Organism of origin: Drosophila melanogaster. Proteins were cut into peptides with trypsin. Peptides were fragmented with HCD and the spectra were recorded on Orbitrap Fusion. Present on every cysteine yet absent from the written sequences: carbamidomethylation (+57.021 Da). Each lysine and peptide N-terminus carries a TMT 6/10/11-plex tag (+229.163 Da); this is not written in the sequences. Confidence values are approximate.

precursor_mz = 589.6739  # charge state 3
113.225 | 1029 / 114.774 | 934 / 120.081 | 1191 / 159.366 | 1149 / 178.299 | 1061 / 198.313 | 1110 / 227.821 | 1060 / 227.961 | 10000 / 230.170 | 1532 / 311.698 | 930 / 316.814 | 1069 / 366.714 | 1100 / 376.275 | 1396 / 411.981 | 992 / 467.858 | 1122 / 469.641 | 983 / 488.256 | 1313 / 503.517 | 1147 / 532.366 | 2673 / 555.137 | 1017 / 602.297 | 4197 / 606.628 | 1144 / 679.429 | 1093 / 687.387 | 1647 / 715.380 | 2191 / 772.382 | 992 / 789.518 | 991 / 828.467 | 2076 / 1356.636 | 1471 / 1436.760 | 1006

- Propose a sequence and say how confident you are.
  - EENILPYFGVK (0.99)

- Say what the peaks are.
  602.297 -> b3; 532.366 -> y3; 715.380 -> b4; 828.467 -> b5; 687.387 -> a4; 230.170 -> intact tag; 376.275 -> y1; 488.256 -> b2; 120.081 -> imm F; 679.429 -> y4

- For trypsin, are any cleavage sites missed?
  It has none.

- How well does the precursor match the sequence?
  Calc. m/z 589.6746, error -1.2 ppm.